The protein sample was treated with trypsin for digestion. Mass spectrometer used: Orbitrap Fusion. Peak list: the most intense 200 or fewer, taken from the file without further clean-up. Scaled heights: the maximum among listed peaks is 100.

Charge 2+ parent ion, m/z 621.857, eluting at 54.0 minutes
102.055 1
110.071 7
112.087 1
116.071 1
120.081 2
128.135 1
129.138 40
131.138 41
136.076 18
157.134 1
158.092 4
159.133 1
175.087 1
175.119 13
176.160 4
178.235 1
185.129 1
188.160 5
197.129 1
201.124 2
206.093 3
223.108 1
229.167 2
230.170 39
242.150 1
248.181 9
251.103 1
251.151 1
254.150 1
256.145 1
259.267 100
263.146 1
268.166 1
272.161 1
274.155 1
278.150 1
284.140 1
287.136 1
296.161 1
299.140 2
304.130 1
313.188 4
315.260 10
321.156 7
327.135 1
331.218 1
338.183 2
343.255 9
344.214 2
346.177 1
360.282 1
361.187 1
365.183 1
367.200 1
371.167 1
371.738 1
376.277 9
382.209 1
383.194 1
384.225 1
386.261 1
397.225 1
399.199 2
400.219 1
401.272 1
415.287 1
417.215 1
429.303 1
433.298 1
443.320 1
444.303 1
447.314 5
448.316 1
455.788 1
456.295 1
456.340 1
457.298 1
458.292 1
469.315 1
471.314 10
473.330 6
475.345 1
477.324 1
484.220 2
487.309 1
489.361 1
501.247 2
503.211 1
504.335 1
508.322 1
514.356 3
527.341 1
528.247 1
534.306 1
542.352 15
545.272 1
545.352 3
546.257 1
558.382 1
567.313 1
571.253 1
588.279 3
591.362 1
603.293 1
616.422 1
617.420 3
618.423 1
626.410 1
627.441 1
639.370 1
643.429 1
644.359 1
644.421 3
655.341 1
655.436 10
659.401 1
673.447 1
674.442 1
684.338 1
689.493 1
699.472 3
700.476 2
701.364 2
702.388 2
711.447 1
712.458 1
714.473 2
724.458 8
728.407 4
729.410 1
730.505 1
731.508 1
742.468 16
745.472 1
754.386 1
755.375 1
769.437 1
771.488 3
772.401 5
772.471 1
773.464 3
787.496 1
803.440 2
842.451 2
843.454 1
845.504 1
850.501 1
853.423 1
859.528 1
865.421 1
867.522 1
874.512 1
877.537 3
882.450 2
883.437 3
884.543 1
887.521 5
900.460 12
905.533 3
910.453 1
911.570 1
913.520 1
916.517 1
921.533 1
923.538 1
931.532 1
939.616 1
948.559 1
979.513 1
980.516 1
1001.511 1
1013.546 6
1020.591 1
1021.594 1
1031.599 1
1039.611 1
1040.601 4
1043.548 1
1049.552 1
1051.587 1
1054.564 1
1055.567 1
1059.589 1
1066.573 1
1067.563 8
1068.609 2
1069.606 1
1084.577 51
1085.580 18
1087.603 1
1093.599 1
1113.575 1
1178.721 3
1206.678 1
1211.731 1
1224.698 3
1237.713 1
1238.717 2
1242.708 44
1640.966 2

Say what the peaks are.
{"175.12": "y1 +R", "338.18": "y2 +Y", "501.25": "y3 +Y", "588.28": "y4 +S", "701.36": "y5 +L", "772.40": "y6 +A", "900.46": "y7 +Q", "343.26": "b1 +[+229.1629]-I", "471.31": "b2 +Q", "542.35": "b3 +A", "655.44": "b4 +L", "742.47": "b5 +S", "905.53": "b6 +Y", "158.09": "y1-NH3", "321.16": "y2-NH3", "484.22": "y3-NH3", "571.25": "y4-NH3", "684.34": "y5-NH3", "754.39": "y6-H2O", "755.38": "y6-NH3", "882.45": "y7-H2O", "883.44": "y7-NH3", "724.46": "b5-H2O", "887.52": "b6-H2O", "315.26": "a1", "443.32": "a2", "514.36": "a3", "627.44": "a4", "714.47": "a5", "877.54": "a6", "1242.71": "precursor", "254.15": "int ALS-H2O", "272.16": "int ALS", "313.19": "int QAL", "400.22": "int QALS", "112.09": "imm. R-NH3", "136.08": "imm. Y", "230.17": "cleaved tag", "128.14": "reporter ion", "129.14": "reporter ion", "131.14": "reporter ion"}

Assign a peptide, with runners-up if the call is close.
1. [+229.1629]-IQALSYYR - near certain

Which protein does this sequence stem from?
Bacilliredoxin reductase Bdr (bdr, P50736), residues 74 to 81.

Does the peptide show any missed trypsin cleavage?
There are none.

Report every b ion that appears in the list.
b1, b2, b3, b4, b5 and b6.

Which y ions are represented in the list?
y1, y2, y3, y4, y5, y6 and y7.